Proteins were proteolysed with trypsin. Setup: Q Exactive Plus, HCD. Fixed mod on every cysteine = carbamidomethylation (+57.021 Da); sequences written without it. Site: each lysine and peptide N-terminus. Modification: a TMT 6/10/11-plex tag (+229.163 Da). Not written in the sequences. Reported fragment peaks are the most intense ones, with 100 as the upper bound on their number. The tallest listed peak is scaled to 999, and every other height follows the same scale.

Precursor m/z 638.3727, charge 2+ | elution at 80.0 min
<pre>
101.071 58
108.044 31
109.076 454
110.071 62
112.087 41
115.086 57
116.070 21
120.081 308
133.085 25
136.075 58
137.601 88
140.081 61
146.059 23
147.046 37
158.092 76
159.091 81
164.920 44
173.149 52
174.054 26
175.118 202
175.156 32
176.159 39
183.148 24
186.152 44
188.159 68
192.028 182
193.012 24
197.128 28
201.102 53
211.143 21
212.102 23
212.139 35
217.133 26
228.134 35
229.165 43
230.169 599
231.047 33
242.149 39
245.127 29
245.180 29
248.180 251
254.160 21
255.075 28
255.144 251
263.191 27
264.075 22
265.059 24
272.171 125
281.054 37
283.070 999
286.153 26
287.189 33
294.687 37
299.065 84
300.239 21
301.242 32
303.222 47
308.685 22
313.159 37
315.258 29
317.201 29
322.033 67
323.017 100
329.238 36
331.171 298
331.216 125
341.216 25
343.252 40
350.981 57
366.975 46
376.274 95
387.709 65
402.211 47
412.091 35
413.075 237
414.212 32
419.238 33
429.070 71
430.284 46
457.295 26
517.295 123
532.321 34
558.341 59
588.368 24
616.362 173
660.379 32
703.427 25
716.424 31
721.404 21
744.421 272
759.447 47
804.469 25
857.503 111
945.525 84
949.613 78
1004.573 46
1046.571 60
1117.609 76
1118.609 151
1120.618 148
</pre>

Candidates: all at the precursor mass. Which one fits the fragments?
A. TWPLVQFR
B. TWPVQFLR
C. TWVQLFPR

C
The b and y ions that match come to 5 for A, 5 for B and 13 for C.

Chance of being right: 99%
Annotated peaks: 101.071 Q immonium, 112.087 R-NH3 immonium, 120.081 F immonium, 158.092 y1-NH3, 159.091 W immonium, 175.118 y1, 230.169 whole tag, 254.160 y2-H2O, 255.144 y2-NH3, 272.171 y2, 303.222 a1, 331.216 b1, 341.216 internal-VQL, 402.211 y3-NH3, 414.212 internal-WVQ, 419.238 y3, 517.295 b2, 532.321 y4, 588.368 a3, 616.362 b3, 660.379 y5, 716.424 a4, 744.421 b4, 759.447 y6, 857.503 b5, 945.525 y7, 1004.573 b6